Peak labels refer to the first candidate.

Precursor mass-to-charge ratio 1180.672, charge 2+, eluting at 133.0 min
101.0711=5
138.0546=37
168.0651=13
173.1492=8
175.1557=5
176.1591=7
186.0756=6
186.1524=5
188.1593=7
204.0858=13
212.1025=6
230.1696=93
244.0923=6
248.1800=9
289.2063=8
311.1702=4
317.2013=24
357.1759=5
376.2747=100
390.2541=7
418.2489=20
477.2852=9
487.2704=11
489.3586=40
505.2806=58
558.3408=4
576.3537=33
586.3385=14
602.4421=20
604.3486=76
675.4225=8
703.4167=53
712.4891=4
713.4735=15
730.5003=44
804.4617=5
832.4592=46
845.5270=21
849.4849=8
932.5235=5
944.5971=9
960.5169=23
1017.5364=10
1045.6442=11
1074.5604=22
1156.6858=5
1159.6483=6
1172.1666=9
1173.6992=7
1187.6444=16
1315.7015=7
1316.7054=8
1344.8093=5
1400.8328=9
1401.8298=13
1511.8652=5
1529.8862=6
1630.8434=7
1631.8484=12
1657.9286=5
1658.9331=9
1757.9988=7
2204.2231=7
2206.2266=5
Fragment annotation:
ion	m/z
y1 +K(tmt)	376.2747
y2 +I	489.3586
y3 +L	602.4421
y4 +Q	730.5003
y5 +D	845.5270
y6 +V	944.5971
y7 +T	1045.6442
y8 +Q	1173.6992
y11 +GGI	1400.8328
y13 +EQ	1657.9286
b1 +(tmt)-S	317.2013
b2 +T	418.2489
b3 +S	505.2806
b4 +V	604.3486
b5 +V	703.4167
b6 +E	832.4592
b7 +Q	960.5169
b8 +G	1017.5364
b9 +G	1074.5604
b10 +I	1187.6444
b11 +Q	1315.7015
b14 +TVD	1630.8434
y4-18	712.4891
y4-17	713.4735
y12-17	1511.8652
b3-18	487.2704
b4-18	586.3385
a1	289.2063
a2	390.2541
a3	477.2852
a4	576.3537
a5	675.4225
a6	804.4617
a7	932.5235
a10	1159.6483
parent-17(2+)	1172.1666
internal DQ	244.0923
internal VEQ	357.1759
Q immonium	101.0711
whole tag	230.1696
b11 M+1	1316.7054
y11 M+1	1401.8298
b14 M+1	1631.8484
y13 M+1	1658.9331
Putative peptide: (tmt)-STSVVEQGGIQTVDQLIK(tmt), probability 99%
Mods: a TMT 6/10/11-plex tag on the N-terminus and a TMT 6/10/11-plex tag on K18; Molecular formula: C97[13C]8H180N24[15N]2O34; Calculated mass: 2359.3364 Da; Explained intensity: 85%; Bond coverage: 17 of 17; Precursor neutral mass: 2359.329 Da; Order not fixed by the main ion series: none

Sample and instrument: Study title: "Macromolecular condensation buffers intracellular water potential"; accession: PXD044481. The sample comes from Mus musculus. Primary mouse lung fibroblasts were adapted for two weeks to different temperatures and medium osmolarities to study proteome and phosphoproteome adaptation to changes in water potential. Ten samples (five conditions in duplicate) were TMT-labelled, pooled and fractionated. Sample details: material: primary lung fibroblasts; tmt channels: control, hypoosmotic, hyperosmotic, low temperature, high temperature (duplicates) mixed in one run. Cleavage enzyme: trypsin. MS instrument: Q Exactive | fragmentation: HCD.